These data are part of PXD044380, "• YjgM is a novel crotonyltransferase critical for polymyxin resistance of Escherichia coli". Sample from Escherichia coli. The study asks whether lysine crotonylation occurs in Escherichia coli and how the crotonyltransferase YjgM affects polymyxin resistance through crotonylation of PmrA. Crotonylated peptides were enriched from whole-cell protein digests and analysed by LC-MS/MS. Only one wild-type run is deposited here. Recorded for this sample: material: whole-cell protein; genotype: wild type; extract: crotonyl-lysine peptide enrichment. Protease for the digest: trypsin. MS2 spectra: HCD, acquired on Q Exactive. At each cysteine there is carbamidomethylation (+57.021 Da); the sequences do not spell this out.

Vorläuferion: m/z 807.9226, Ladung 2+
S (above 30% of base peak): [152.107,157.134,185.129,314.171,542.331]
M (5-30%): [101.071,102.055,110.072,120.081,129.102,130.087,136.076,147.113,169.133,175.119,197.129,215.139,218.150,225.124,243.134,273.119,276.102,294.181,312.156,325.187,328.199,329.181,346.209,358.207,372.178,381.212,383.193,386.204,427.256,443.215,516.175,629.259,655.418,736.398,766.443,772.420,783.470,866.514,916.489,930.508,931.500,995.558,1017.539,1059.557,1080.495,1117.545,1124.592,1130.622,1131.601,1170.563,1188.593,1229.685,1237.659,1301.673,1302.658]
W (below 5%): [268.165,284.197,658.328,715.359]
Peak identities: Q immonium 101.071 | E immonium 102.055 | y(1)-H2O 129.102 | y(1)-NH3 130.087 | y(1) 147.113 | a(2) 157.134 | b(2) 185.129 | int(LE-CO) 215.139 | y(2) 218.150 | int(LE-H2O) 225.124 | int(LE) 243.134 | int(M[+15.9949]Q) 276.102 | b(3) 314.171 | int(K[+68.0262]Q) 325.187 | y(3)-H2O 328.199 | y(3)-NH3 329.181 | y(3) 346.209 | int(EIE) 372.178 | b(4) 427.256 | y(4) 542.331 | y(5) 655.418 | y(6)-NH3 766.443 | y(6) 783.470 | y(7)-CH4SO 866.514 | y(7) 930.508 | y(8)-CH4SO 995.558 | y(8) 1059.557 | y(9)-CH4SO 1124.592 | y(9) 1188.593 | y(10) 1301.673
Match: ALEIEEM[+15.9949]QLK[+68.0262]QAK (confidence 0.99)
Mods: oxidation on M7 and crotonylation on K10
Elemental formula: C70H119N17O24S
Calculated mass: 1613.8335 Da
Precursor mass error: -1.7 ppm
Intensity explained: 69%
Bond coverage: 11 of 12
Protein's organism: Escherichia coli
Observed mass: 1613.831 Da
Order taken from the database: A1-L2